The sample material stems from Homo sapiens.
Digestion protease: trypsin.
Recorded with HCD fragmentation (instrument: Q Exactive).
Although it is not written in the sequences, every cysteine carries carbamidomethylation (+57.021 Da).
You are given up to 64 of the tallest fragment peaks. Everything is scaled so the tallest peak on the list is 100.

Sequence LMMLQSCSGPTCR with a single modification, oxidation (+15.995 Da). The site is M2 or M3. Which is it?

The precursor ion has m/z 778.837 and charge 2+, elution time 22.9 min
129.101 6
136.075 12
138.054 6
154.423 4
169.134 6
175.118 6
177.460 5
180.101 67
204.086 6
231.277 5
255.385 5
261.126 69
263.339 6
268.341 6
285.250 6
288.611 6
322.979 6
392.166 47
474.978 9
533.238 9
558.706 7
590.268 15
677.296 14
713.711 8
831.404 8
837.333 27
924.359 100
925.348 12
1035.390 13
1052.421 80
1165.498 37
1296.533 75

Compatible with b2 at 261.126 and y11 at 1296.533: M2. Not compatible: M3. Localized to M2: LM[Oxidation]MLQSCSGPTCR.

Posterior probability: 99%
Fragment matches: y1 175.118 | y5 590.268 | y6 677.296 | y7 837.333 | y8 924.359 | y9 1052.421 | y10 1165.498 | y11 1296.533 | b2 261.126 | b3 392.166 | y9-NH3 1035.390